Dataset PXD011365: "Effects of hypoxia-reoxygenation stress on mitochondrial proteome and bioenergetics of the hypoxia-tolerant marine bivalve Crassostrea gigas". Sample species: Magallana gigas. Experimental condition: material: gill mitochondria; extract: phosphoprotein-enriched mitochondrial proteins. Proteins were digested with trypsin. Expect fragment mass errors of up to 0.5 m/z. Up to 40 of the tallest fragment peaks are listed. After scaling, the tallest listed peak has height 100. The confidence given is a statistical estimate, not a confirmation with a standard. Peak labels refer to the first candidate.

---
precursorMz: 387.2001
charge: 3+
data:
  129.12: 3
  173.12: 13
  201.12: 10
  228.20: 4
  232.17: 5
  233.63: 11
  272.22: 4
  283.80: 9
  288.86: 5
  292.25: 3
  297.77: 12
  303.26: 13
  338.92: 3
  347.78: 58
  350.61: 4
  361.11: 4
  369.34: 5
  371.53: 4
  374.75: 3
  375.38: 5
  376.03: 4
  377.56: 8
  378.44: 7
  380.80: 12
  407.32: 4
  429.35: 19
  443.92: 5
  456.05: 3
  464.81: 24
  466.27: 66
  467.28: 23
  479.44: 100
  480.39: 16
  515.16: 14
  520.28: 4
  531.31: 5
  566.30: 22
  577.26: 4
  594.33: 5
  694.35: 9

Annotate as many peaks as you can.
232.17: y2
233.63: y4^2
283.80: b5^2
297.77: y5^2
303.26: y3
429.35: b7^2
464.81: b8^2
466.27: y4
566.30: b5
577.26: y5-NH3
594.33: y5
694.35: b6

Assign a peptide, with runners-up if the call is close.
HTVEVQYAGR
Certainty: 99%

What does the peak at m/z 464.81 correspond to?
You are looking at b8^2 at m/z 464.81, which corresponds to the first 8 residues (HTVEVQYA), charge 2+.

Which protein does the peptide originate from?
Calponin-homology (CH) domain-containing protein (A0A8W8IQJ7), residues 1422 to 1431; the same sequence is also encoded elsewhere (other genes: 1).